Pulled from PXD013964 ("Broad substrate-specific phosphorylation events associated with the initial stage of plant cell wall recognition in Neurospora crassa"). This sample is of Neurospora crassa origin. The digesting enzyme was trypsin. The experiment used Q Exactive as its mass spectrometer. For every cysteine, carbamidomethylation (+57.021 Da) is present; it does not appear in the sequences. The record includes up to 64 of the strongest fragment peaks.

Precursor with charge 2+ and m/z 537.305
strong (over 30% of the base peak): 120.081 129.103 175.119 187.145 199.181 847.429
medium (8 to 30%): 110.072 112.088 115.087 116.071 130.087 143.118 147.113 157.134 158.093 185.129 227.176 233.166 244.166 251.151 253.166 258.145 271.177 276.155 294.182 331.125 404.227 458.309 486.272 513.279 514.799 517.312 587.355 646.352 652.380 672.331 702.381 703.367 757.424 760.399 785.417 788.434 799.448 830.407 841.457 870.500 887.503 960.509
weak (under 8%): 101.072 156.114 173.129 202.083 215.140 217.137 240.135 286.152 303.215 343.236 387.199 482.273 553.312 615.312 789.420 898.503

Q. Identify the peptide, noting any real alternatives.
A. LISNELTQR
Chance of being right: 90%

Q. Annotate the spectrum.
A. immonium Q = 101.07, immonium R-NH3 = 112.09, y1-NH3+ = 158.09, y1+ = 175.12, a2+ = 199.18, b2+ = 227.18, y2-NH3+ = 286.15, internal-SNE = 331.13, y3-NH3+ = 387.20, y3+ = 404.23, y4+ = 517.31, y5+ = 646.35, y6+ = 760.40, y7-NH3+ = 830.41, y7+ = 847.43, y8+ = 960.51

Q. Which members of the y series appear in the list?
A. y1, y3, y4, y5, y6, y7 and y8.